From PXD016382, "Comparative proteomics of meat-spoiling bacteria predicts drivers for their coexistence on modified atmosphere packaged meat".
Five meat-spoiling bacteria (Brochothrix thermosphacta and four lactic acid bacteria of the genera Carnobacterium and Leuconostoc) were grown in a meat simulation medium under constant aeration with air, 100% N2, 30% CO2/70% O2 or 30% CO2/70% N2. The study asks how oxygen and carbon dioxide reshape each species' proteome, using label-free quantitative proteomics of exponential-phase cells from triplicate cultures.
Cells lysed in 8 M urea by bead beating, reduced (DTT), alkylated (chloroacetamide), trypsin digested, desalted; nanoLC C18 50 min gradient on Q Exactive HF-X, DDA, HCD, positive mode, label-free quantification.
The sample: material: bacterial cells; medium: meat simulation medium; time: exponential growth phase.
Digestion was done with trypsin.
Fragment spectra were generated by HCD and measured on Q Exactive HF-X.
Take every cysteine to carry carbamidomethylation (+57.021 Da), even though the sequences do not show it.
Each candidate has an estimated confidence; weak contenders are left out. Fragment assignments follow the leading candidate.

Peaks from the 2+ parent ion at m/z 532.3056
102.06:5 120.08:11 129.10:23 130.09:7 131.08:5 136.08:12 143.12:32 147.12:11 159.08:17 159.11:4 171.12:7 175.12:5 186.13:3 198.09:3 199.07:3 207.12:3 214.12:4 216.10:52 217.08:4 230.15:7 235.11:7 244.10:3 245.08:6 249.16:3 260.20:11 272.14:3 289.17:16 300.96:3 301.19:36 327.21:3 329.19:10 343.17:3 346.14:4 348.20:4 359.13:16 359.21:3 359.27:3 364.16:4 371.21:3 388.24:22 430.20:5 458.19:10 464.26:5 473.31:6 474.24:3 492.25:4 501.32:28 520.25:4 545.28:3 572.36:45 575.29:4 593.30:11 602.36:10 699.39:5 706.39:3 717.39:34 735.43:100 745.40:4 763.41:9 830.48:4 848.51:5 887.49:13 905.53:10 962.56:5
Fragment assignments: y1+ 175.12, y3+ 289.17, y4+ 388.24, y5+ 501.32, y6+ 572.36, y7+ 735.43, y8+ 848.51, y9+ 905.53, y10+ 962.56, b2+ 159.08, b3+ 216.10, b4+ 329.19, b5+ 492.25, y3-NH3+ 272.14, y4-NH3+ 371.21, b3-H2O+ 198.09, b5-H2O+ 474.24, b6-H2O+ 545.28, a2+ 131.08, a4+ 301.19, int(GI-CO) 143.12, int(GI) 171.12, int(YA-CO) 207.12, int(VGG) 214.12, int(YA) 235.11, int(LVGG) 327.21, int(IYA) 348.20, imm Y 136.08
First choice: TGGIYALVGGR
Estimated probability: 99%
Modified residues: none; Theoretical neutral mass: 1062.5822 Da; Precursor mass error: +13.6 ppm; Explained intensity: 63%; Cleavages seen: 9 of 10; Neutral mass: 1062.597 Da
Looks chimeric with: TKFSELGLDENVLK/3 at m/z 531.63, with y1+ 147.12, b2+ 230.15, y2+ 260.20, y3+ 359.27, b4+ 464.26, y4+ 473.31, b5+ 593.30, y5+ 602.36, b6+ 706.39, y6+ 717.39, b7+ 763.41, y7+ 830.48, y8+ 887.49